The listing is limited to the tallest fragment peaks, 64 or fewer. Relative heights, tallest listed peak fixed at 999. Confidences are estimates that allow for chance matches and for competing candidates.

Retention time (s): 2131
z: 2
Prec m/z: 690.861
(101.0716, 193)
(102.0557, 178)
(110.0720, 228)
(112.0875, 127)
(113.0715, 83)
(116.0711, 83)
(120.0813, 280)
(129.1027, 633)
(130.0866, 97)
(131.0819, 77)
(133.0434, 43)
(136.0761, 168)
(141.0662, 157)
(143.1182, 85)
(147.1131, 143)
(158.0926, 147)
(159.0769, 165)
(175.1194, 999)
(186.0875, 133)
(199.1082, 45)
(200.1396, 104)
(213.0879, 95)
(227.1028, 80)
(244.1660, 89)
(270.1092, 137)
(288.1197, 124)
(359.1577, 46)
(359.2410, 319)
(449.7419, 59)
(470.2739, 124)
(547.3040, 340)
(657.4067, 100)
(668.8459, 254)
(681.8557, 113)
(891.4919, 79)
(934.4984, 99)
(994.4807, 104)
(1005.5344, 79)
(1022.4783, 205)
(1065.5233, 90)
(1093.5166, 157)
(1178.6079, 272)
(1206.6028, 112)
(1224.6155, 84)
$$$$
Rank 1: GTEAAGATIVEAIR with a sodium ion in place of a proton (+21.982 Da) (unlocalised)
Assignment confidence: 0.40
Precursor neutral mass: 1379.707 Da
What each peak is: [(102.06, "Imm-E"), (112.09, "Imm-R-NH3"), (131.08, "a2"), (141.07, "b2-H2O"), (158.09, "y1-NH3"), (159.08, "b2"), (175.12, "y1"), (270.11, "b3-H2O"), (288.12, "b3"), (359.16, "b4"), (359.24, "y3"), (547.30, "y11++"), (681.86, "precursor-H2O++"), (934.50, "y9-NH3"), (994.48, "a11"), (1005.53, "y10-NH3"), (1022.48, "b11"), (1065.52, "a12"), (1093.52, "b12"), (1178.61, "a13"), (1206.60, "b13")]

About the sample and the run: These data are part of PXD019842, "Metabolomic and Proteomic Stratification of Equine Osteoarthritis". Species of origin: Equus caballus. For digestion, trypsin was used. Run on Q Exactive.